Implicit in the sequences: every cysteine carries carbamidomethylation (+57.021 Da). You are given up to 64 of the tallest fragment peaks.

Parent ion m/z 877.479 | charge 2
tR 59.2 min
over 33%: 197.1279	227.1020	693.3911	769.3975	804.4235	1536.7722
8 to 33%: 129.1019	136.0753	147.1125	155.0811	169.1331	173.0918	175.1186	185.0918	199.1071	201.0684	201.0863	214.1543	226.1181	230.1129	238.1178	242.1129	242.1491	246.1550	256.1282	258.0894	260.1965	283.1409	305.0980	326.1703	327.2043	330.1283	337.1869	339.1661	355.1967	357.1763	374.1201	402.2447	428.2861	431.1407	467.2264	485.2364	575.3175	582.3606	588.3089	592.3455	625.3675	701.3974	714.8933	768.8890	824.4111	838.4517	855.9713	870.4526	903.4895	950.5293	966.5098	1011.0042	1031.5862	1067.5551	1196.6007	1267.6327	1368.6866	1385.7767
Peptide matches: unassigned
Measured neutral mass: 1752.943 Da

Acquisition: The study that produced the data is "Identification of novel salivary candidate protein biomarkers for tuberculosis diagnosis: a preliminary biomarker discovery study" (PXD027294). This sample is of Homo sapiens origin. The digest was prepared with trypsin. The spectra come from Q Exactive, and fragmentation was by HCD.